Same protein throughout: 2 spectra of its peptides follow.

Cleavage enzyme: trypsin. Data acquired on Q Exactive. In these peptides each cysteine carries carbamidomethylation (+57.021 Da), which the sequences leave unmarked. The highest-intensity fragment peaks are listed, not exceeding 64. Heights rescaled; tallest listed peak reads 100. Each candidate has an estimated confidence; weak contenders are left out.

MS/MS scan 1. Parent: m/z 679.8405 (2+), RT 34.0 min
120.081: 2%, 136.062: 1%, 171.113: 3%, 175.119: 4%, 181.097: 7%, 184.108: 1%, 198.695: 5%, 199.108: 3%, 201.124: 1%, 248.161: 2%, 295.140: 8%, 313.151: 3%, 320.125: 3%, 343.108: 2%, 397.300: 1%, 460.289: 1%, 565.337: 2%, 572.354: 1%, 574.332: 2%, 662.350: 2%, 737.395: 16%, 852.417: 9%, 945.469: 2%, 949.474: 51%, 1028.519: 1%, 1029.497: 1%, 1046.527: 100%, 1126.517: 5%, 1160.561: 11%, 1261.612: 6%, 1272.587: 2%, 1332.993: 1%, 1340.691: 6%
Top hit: PTNPPDYNATLR, probability 99%
Fragment assignments:
120.081: 2% ?, 136.062: 1% ?, 171.113: 3% a2, 175.119: 4% y1, 181.097: 7% b2-18, 184.108: 1% ?, 198.695: 5% ?, 199.108: 3% b2, 201.124: 1% ?, 248.161: 2% ?, 295.140: 8% b3-18, 313.151: 3% b3, 320.125: 3% ?, 343.108: 2% ?, 397.300: 1% ?, 460.289: 1% y4, 565.337: 2% ?, 572.354: 1% ?, 574.332: 2% y5, 662.350: 2% ?, 737.395: 16% y6, 852.417: 9% y7, 945.469: 2% ?, 949.474: 51% y8, 1028.519: 1% y9-18, 1029.497: 1% y9-17, 1046.527: 100% y9, 1126.517: 5% ?, 1160.561: 11% y10, 1261.612: 6% y11, 1272.587: 2% ?, 1332.993: 1% ?, 1340.691: 6% ?

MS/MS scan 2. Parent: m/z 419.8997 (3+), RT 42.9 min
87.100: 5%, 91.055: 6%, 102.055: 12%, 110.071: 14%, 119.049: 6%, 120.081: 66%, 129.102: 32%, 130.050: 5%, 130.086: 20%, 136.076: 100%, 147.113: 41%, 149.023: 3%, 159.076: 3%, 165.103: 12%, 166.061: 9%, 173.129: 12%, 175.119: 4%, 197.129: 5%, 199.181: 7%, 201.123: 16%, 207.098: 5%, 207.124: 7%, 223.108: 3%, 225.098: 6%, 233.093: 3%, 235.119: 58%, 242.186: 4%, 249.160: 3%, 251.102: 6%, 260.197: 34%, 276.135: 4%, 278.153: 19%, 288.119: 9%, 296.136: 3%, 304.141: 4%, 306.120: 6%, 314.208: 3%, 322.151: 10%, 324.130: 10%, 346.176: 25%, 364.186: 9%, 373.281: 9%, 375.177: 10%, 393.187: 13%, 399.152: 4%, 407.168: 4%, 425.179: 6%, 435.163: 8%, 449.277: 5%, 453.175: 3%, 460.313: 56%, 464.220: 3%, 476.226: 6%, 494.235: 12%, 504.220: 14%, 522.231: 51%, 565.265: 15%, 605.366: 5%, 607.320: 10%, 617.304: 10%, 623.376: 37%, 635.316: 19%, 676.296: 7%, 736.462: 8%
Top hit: PHSAELYSLIK, probability 99%
Fragment assignments:
87.100: 5% ?, 91.055: 6% ?, 102.055: 12% immonium E, 110.071: 14% immonium H, 119.049: 6% ?, 120.081: 66% ?, 129.102: 32% y1-18, 130.050: 5% ?, 130.086: 20% y1-17, 136.076: 100% immonium Y, 147.113: 41% y1, 149.023: 3% ?, 159.076: 3% internal SA, 165.103: 12% ?, 166.061: 9% ?, 173.129: 12% internal SL-28, 175.119: 4% ?, 197.129: 5% ?, 199.181: 7% ?, 201.123: 16% internal SL, 207.098: 5% ?, 207.124: 7% a2, 223.108: 3% internal YS-28, 225.098: 6% internal HS, 233.093: 3% internal YS-18, 235.119: 58% b2, 242.186: 4% y2-18, 249.160: 3% ?, 251.102: 6% internal YS, 260.197: 34% y2, 276.135: 4% ?, 278.153: 19% ?, 288.119: 9% internal SAE, 296.136: 3% internal HSA, 304.141: 4% b3-18, 306.120: 6% ?, 314.208: 3% internal SLI, 322.151: 10% b3, 324.130: 10% ?, 346.176: 25% internal LYS-18, 364.186: 9% internal LYS, 373.281: 9% y3, 375.177: 10% b4-18, 393.187: 13% b4, 399.152: 4% ?, 407.168: 4% ?, 425.179: 6% internal HSAE, 435.163: 8% ?, 449.277: 5% ?, 453.175: 3% ?, 460.313: 56% y4, 464.220: 3% ?, 476.226: 6% ?, 494.235: 12% a5, 504.220: 14% b5-18, 522.231: 51% b5, 565.265: 15% ?, 605.366: 5% y5-18, 607.320: 10% a6, 617.304: 10% b6-18, 623.376: 37% y5, 635.316: 19% b6, 676.296: 7% ?, 736.462: 8% y6

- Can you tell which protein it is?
  Probable sugar-binding periplasmic protein (FUT82_15225, A0A0B7GUY2, Treponema phagedenis).

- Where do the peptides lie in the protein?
  PTNPPDYNATLR (66-77), PHSAELYSLIK (354-364).

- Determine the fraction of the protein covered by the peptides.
  covered=23; length=421 residues; coverage=5%